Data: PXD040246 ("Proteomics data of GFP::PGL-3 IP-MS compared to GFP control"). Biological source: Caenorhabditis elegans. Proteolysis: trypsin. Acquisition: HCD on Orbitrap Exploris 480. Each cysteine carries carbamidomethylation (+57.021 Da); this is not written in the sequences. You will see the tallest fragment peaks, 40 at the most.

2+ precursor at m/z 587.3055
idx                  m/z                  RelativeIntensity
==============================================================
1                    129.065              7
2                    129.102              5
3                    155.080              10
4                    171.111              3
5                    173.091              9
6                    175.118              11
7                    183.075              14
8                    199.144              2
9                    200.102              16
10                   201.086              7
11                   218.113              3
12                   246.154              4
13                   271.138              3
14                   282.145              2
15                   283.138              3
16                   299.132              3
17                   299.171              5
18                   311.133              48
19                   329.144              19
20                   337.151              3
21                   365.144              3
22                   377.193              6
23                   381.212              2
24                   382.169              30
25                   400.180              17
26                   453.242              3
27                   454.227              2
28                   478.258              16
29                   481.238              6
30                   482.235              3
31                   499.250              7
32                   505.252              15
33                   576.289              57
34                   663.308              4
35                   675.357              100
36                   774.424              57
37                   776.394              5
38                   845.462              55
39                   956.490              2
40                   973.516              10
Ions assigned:
  675.357 y6
  576.289 y5
  774.424 y7
  845.462 y8
  311.133 b3-H2O
  382.169 b4-H2O
  329.144 b3
  400.180 b4
  200.102 internal AQ
  505.252 y4
  183.075 b2-H2O
  175.118 y1
  973.516 y9
  173.091 a2
  499.250 b5
  201.086 b2
  377.193 y3
  481.238 b5-H2O
  299.171 internal QAV
  246.154 y2
  271.138 internal AQA
  171.111 internal AV
  199.144 internal VV
  956.490 y9-NH3
Rank 1: EAQAVVAQMAR (prob. 99%)
PTMs: none
Molecular formula: C48H84N16O16S
Calculated mass: 1172.5972 Da
Matched intensity: 87%
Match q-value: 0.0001
Taxon: Caenorhabditis elegans
Neutral mass: 1172.596 Da
Residues whose order the peaks leave open: E1-A2